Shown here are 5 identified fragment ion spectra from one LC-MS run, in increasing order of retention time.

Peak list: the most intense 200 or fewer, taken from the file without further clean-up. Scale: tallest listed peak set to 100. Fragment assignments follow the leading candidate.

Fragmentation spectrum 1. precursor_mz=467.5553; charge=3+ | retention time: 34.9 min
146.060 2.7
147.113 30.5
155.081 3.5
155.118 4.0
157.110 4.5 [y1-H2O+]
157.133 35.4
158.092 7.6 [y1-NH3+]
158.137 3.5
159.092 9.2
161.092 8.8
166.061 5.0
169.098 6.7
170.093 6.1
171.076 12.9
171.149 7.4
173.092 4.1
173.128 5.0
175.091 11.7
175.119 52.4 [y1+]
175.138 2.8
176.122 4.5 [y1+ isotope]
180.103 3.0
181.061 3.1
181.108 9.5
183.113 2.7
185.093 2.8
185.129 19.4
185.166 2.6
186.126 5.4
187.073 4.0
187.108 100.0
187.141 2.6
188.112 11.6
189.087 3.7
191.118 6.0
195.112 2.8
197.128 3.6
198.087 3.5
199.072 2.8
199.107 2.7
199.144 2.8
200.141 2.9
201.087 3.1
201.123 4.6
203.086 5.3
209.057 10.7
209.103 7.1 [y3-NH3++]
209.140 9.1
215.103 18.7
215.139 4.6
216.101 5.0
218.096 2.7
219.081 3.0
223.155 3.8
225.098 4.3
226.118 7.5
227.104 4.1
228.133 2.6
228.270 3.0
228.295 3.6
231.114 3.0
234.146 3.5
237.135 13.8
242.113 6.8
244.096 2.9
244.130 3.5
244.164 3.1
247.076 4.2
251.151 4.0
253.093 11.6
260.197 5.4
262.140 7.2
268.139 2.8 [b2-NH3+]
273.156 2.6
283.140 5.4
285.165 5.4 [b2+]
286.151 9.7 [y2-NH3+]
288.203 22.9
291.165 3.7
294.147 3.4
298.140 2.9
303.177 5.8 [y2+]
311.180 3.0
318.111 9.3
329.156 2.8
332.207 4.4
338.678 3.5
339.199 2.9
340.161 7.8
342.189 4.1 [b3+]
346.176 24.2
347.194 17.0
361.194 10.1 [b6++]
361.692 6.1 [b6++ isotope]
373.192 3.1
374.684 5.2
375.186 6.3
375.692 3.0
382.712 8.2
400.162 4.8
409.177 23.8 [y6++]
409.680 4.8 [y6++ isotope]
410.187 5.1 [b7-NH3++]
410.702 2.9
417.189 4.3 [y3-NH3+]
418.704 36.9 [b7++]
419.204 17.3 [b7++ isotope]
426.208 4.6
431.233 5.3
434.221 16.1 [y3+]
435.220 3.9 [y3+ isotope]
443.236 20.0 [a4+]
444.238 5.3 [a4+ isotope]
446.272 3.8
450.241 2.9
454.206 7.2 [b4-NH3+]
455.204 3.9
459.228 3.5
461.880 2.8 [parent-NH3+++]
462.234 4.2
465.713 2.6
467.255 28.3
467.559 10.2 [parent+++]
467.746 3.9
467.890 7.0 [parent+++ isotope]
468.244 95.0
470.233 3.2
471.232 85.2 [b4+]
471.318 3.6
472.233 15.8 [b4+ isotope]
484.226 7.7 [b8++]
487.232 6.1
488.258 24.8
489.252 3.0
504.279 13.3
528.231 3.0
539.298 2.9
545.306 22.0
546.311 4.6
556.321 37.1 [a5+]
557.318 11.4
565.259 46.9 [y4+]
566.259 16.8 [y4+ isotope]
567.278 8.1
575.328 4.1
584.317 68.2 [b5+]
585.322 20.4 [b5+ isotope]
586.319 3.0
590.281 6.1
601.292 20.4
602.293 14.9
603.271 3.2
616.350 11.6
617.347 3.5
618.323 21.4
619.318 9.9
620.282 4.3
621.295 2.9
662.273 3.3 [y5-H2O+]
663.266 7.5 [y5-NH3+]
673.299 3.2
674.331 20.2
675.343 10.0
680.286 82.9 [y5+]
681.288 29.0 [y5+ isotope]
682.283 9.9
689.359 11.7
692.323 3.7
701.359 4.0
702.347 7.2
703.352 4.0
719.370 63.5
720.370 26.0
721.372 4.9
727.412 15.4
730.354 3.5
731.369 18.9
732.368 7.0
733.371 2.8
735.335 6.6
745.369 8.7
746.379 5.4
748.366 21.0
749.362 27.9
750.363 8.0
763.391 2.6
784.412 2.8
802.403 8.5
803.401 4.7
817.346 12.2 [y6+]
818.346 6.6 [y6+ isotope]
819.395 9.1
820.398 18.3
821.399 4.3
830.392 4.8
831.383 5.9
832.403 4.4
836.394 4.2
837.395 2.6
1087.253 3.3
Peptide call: RQGELHDMMQR - 0.99

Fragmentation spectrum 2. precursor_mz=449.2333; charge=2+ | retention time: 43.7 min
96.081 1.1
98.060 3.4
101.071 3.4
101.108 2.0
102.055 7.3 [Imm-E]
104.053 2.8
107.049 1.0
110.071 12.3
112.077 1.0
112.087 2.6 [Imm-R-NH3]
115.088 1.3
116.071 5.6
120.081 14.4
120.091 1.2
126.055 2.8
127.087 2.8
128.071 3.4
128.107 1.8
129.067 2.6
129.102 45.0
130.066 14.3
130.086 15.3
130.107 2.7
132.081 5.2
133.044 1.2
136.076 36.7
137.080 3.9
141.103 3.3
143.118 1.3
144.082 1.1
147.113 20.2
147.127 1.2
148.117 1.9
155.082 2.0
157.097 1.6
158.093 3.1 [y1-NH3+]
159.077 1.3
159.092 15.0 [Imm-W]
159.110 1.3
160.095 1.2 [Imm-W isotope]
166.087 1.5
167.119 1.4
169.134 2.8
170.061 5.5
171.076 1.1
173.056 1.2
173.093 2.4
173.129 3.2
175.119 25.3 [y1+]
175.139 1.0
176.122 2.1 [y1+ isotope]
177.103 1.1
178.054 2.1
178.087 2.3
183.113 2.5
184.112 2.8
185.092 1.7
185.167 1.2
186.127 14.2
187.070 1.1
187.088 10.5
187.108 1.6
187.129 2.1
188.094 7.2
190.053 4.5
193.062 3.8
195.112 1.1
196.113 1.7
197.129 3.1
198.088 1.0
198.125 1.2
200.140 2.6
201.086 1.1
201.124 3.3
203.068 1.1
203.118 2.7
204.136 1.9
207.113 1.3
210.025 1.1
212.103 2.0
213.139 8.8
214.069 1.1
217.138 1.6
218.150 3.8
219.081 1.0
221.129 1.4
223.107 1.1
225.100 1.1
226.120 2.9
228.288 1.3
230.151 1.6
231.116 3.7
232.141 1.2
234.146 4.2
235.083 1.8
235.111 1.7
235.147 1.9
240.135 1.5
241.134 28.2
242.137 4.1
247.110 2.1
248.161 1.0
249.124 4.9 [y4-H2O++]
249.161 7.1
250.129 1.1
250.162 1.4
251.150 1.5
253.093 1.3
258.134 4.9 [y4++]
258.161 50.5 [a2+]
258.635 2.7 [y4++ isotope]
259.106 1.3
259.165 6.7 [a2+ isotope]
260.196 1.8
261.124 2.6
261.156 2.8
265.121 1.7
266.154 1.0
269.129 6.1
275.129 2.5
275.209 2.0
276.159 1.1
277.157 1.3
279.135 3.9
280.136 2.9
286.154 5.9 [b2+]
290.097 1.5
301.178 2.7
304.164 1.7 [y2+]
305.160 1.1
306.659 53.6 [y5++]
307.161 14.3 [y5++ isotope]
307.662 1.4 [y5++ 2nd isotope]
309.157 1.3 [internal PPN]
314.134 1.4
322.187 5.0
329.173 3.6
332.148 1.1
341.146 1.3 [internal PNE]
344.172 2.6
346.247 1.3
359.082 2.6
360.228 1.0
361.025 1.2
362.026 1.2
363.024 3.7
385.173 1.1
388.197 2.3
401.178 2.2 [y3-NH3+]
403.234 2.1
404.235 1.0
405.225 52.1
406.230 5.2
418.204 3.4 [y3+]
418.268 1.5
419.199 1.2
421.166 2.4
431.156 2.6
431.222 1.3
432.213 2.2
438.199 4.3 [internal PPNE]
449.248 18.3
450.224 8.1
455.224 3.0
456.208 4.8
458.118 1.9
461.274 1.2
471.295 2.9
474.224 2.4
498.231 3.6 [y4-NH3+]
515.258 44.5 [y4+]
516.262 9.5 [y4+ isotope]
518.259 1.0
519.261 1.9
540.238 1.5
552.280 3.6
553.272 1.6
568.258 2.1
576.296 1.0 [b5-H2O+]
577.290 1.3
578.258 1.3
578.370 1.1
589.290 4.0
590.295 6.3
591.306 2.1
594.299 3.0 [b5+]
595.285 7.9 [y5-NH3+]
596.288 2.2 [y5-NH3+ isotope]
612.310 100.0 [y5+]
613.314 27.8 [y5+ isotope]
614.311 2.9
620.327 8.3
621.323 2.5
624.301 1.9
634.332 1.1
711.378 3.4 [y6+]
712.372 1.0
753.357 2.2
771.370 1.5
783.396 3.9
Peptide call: WVPPNER - 0.99

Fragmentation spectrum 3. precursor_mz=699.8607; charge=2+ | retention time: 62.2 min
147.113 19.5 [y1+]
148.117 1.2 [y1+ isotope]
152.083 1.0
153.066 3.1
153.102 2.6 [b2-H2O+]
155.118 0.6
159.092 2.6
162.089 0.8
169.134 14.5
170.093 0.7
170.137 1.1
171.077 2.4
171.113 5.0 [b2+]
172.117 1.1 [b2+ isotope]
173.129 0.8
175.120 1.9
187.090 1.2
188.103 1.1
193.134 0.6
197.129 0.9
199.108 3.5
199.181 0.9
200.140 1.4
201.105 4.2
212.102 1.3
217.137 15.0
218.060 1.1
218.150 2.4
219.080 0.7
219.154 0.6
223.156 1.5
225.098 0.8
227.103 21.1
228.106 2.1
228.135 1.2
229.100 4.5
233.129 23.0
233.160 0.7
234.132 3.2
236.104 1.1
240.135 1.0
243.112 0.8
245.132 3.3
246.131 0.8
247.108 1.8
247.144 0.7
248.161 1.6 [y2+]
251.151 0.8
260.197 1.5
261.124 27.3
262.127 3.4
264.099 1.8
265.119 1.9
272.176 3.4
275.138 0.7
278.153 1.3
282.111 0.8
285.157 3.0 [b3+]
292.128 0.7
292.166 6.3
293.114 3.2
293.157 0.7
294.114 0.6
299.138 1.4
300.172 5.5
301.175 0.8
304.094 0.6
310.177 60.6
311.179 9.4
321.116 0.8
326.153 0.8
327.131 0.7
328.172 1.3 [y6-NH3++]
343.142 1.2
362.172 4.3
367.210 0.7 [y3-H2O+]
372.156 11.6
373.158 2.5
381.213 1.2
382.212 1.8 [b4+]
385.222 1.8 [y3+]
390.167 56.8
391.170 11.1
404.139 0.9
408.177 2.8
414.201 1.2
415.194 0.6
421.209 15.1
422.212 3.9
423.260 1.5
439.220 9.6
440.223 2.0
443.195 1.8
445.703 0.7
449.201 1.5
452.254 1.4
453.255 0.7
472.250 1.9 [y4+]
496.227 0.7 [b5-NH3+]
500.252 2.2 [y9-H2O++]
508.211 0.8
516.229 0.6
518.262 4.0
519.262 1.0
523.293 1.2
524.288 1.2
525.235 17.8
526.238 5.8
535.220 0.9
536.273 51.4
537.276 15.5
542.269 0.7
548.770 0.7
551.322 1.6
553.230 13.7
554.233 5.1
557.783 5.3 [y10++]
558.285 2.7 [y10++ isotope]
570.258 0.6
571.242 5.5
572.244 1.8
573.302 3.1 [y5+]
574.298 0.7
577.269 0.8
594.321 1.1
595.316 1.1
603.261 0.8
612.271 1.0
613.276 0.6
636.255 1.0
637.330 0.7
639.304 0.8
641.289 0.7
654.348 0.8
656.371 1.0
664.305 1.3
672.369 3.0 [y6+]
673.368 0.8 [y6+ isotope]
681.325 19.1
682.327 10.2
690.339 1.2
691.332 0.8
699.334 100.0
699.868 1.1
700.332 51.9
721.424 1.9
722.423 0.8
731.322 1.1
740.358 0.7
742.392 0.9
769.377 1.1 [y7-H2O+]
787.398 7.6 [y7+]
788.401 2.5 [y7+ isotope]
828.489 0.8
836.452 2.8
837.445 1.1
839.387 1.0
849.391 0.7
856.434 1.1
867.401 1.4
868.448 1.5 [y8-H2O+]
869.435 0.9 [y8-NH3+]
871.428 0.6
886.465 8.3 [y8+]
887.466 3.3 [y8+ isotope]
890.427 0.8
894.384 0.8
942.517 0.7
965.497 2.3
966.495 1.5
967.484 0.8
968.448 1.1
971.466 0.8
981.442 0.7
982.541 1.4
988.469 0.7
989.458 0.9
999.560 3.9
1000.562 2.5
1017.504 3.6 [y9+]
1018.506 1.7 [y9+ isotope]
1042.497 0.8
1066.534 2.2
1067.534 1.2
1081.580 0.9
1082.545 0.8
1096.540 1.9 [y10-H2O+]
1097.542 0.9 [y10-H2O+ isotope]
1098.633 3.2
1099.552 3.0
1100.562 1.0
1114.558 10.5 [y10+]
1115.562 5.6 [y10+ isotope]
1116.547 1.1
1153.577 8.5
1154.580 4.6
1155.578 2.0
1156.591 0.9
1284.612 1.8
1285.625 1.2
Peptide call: GLNPMVDVTSHTK - 0.90

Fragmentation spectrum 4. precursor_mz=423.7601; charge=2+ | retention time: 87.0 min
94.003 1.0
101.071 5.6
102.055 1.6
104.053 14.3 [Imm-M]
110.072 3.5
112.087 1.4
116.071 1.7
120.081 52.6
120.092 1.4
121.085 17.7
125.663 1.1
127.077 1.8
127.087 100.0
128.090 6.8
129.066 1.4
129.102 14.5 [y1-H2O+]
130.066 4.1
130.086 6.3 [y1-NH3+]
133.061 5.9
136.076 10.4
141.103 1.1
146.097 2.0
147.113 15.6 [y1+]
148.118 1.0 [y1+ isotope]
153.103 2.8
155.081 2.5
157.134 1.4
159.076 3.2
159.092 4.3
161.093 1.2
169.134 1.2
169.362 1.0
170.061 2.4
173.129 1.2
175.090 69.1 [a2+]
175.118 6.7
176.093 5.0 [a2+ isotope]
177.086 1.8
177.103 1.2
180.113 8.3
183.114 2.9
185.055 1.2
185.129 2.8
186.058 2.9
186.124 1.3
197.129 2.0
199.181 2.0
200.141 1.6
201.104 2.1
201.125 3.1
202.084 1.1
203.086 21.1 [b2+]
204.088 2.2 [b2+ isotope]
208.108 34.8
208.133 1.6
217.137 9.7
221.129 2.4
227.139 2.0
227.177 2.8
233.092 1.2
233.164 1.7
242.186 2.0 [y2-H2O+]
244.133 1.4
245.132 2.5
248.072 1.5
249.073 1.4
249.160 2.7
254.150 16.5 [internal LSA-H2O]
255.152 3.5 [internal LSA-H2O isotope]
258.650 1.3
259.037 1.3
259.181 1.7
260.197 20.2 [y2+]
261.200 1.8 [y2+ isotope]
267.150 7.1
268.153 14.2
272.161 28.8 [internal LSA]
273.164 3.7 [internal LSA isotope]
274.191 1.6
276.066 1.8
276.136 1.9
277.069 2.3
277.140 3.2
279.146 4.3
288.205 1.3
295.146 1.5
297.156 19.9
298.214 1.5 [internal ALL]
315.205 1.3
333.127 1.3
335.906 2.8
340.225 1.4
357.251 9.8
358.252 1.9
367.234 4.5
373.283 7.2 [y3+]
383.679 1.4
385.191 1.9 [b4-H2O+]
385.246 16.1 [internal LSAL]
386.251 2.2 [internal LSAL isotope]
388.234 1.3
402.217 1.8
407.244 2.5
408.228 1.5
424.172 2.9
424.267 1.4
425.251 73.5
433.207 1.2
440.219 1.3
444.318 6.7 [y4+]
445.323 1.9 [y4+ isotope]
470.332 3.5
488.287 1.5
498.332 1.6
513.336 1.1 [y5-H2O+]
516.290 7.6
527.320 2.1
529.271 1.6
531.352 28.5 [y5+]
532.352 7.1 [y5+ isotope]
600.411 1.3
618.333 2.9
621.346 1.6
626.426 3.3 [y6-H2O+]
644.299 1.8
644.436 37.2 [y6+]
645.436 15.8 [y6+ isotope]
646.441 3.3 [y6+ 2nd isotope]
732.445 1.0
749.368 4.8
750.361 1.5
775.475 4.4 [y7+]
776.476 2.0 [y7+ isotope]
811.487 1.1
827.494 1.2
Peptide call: AMLSALLK - 0.99

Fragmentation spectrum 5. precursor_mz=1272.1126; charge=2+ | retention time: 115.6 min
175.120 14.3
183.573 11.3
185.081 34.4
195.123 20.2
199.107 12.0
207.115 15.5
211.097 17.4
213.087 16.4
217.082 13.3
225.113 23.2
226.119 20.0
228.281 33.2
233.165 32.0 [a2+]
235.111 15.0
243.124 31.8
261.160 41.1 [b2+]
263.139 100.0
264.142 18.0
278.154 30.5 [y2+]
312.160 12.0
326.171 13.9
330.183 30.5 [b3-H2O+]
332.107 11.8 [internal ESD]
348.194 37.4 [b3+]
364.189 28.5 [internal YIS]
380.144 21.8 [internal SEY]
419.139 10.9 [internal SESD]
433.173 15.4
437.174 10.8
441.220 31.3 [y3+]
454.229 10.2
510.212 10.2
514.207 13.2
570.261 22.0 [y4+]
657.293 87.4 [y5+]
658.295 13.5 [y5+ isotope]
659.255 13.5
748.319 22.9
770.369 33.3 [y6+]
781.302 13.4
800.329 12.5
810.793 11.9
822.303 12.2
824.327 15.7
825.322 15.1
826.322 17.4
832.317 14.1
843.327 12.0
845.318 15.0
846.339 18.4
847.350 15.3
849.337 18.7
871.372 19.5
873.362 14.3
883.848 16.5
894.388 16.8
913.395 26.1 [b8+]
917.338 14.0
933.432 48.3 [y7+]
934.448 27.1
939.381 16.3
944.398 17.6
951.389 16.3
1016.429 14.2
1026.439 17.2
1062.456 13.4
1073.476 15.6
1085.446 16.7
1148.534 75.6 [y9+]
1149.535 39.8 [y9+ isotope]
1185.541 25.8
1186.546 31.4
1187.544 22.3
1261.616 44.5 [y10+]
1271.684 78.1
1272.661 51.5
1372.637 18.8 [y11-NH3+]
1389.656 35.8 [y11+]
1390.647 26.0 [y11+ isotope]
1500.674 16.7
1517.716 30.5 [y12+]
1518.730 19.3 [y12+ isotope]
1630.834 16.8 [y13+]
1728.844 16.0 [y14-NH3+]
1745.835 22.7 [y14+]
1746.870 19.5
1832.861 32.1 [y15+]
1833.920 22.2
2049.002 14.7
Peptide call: LFSFSESDLQQLSQYISEYMK - 0.90

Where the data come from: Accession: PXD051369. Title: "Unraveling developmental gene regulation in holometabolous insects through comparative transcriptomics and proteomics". The sample under study is from Bombyx mori. Experimental condition: material: whole animal; time: egg, freshly laid (white); stage: egg. The peptides result from digestion with trypsin. The mass spectrometer used was Orbitrap Exploris 480, with HCD as the fragmentation method.